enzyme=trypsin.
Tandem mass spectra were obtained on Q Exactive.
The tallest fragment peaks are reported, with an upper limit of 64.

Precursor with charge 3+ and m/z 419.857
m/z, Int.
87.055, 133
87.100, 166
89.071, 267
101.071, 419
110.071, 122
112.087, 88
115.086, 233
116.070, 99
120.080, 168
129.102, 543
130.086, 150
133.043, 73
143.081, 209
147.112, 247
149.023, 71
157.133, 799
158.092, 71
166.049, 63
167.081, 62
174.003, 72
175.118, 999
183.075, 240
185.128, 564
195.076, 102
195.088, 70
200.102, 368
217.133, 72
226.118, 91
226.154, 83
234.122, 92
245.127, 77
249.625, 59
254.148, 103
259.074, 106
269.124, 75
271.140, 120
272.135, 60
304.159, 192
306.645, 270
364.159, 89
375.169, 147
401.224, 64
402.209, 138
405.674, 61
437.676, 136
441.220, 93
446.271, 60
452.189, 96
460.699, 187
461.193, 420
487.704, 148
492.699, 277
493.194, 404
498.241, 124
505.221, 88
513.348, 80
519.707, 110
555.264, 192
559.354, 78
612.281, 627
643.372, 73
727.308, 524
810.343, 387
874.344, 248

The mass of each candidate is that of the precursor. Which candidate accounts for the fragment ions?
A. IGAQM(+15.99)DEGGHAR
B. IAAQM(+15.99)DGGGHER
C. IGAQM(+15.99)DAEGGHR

Candidate B.

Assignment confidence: 0.99
Assigned peaks:
- imm Q, 101.07
- imm H, 110.07
- imm R-NH3, 112.09
- internal AA-CO, 115.09
- internal AA, 143.08
- a2, 157.13
- y1-NH3, 158.09
- y1, 175.12
- b2, 185.13
- internal GH, 195.09
- internal AQ, 200.10
- y4^2+, 249.63
- internal AAQ, 271.14
- y2, 304.16
- y6^2+, 306.65
- y7^2+, 364.16
- y8-CH4SO^2+, 405.67
- y8^2+, 437.68
- y3, 441.22
- y9-H2O^2+, 492.70
- y9-NH3^2+, 493.19
- y4, 498.24
- y5, 555.26
- y6, 612.28
- y7, 727.31
- y8-CH4SO, 810.34
- y8, 874.34